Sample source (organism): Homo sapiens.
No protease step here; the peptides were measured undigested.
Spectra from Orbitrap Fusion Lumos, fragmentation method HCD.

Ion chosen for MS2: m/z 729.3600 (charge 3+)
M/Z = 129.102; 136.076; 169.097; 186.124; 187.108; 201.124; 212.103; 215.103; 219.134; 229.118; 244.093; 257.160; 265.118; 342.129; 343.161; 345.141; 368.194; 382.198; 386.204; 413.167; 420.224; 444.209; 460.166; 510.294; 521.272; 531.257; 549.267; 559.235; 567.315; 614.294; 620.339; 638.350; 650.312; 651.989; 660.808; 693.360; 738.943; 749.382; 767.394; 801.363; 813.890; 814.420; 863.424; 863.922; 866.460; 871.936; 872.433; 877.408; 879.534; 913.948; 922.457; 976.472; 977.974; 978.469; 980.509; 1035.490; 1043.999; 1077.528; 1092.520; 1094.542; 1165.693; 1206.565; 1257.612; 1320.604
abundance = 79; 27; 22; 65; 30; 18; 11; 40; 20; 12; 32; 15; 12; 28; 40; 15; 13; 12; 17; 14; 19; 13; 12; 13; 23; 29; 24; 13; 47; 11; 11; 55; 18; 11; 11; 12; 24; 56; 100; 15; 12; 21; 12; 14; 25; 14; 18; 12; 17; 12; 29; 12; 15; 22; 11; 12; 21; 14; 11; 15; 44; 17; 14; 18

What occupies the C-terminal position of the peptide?
Valine [V].

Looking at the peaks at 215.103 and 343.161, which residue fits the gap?
Here the gap is 128.058, a match for glutamine (Q) with its residue mass of 128.059.

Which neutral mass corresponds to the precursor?
By the relation M = (m/z − 1.00728) × 3, M is 2185.058 Da.

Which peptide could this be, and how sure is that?
#1 VDQTDLEKYNNVEAGKYTV (confidence 99%)

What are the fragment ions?
767.394: y(7)
186.124: internal GK
749.382: y(7)-H2O
638.350: y(6)
567.315: y(5)
215.103: b(2)
343.161: b(3)
244.093: internal DQ
187.108: a(2)
922.457: y(16)++
136.076: imm Y
866.460: y(8)
978.469: y(17)-NH3++ isotope
1043.999: y(18)++
814.420: y(14)++
219.134: y(2)
420.224: internal AGKY
1320.604: b(11)
201.124: y(2)-H2O
872.433: y(15)++ isotope
1206.565: b(10)
386.204: internal EAGK
257.160: internal AGK
1094.542: y(10)
977.974: y(17)-NH3++
345.141: internal DQT
801.363: b(7)
871.936: y(15)++
1257.612: y(11)
1077.528: y(10)-NH3
863.922: y(15)-NH3++ isotope
510.294: y(4)
559.235: b(5)
444.209: b(4)
382.198: y(3)
913.948: y(16)-NH3++
693.360: y(12)++
265.118: internal YT
1035.490: y(18)-NH3++
460.166: internal DQTD
229.118: internal DL
863.424: y(15)-NH3++
980.509: y(9)
1092.520: b(9)
660.808: b(11)++
620.339: y(6)-H2O

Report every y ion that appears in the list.
y2, y3, y4, y5, y6, y7, y8, y9, y10, y11, y12, y14, y15, y16 and y18.